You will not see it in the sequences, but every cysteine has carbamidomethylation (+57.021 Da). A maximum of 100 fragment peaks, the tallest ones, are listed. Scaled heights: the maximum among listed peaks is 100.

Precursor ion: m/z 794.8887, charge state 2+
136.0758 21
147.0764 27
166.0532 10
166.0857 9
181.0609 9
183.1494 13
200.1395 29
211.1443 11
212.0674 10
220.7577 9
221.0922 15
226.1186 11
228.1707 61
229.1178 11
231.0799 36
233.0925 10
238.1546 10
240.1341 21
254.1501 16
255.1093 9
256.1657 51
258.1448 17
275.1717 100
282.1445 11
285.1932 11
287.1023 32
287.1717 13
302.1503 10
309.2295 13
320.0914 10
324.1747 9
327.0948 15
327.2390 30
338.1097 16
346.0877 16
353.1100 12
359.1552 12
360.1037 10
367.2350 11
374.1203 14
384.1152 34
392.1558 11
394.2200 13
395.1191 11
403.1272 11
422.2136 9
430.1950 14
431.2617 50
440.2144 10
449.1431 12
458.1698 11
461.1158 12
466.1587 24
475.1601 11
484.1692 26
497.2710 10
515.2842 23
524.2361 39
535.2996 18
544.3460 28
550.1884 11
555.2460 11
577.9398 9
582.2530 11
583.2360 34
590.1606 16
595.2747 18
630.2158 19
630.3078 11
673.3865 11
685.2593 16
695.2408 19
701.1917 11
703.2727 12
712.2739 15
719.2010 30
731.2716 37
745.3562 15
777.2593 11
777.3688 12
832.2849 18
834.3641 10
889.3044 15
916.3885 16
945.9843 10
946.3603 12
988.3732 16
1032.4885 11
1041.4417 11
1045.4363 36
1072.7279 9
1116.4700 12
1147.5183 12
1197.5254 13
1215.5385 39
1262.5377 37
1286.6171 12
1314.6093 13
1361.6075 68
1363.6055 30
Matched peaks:
y1	147.0764
b2-NH3	211.1443
b2	228.1707
y2-NH3	258.1448
y2	275.1717
internal GVK	285.1932
b3-H2O	309.2295
b3	327.2390
internal DDD	346.0877
internal DDE	360.1037
internal DEE	374.1203
y4	431.2617
internal DDDD	461.1158
y5	544.3460
y6	673.3865
y13^2	745.3562
b8	916.3885
y9	1032.4885
b9	1045.4363
y10	1147.5183
b11-H2O	1197.5254
b11	1215.5385
y11	1262.5377
a12	1286.6171
b12	1314.6093
y12	1361.6075
Plausible peptides:
  VKVDDDDEEIGVKQ (0.99)
Mods: none; Formula: C66H109N17O28; Calculated mass: 1587.7628 Da; Precursor mass error: +0.0 ppm; Share of listed intensity explained: 37%; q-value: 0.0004; From protein: NUC153 domain-containing protein (CELE_F58B3.4, Q20969); Location: 450-463; Protein's organism: Caenorhabditis elegans; Measured neutral mass: 1587.763 Da; Cleavage: one end was not made by the enzyme

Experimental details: Source organism: Caenorhabditis elegans. Recorded for this sample: strain: syp-4::ha(ie29); gfp::cosa-1(meIs8); genotype: HA-tagged SYP-4, GFP-tagged COSA-1; material: meiotic nuclei from germline; time: young adult (48 hours after L1); medium: peptone-enriched nematode growth medium with E. coli OP50; treatment: bait: anti-HA antibody (SYP-4::HA); extract: anti-HA immunoprecipitation, in-gel digestion. The proteins were cleaved with chymotrypsin.